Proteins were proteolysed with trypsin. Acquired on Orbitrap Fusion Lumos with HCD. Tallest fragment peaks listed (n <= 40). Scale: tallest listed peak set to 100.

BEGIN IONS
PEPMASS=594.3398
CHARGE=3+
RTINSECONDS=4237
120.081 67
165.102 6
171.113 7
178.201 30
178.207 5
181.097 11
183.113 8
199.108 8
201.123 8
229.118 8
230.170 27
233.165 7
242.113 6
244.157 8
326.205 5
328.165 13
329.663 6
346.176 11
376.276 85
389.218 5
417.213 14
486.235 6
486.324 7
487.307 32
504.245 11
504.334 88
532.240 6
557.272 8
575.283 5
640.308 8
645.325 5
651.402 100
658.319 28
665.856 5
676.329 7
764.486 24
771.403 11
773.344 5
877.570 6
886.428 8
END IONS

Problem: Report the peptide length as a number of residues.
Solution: The peptide is 14 residues long.

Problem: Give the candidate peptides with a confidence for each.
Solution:
- LDPTFASATLLFQK(+229.16): 0.99

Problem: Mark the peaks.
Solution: 651.402 = y3+, 504.334 = y2+, 376.276 = y1+, 120.081 = imm(F), 487.307 = y2-NH3+, 230.170 = tag ion, 764.486 = y4+, 417.213 = PTFA internal, 328.165 = PTF-H2O internal, 346.176 = PTF internal, 181.097 = PT-H2O internal, 504.245 = PTFAS internal, 201.123 = a2+, 229.118 = b2+, 244.157 = y2-NH3++, 199.108 = PT internal, 886.428 = b9-H2O+, 486.324 = y2-H2O+, 171.113 = PT-CO internal, 877.570 = y5+, 389.218 = LFQ internal, 326.205 = y3++, 645.325 = b6+, 575.283 = PTFASA internal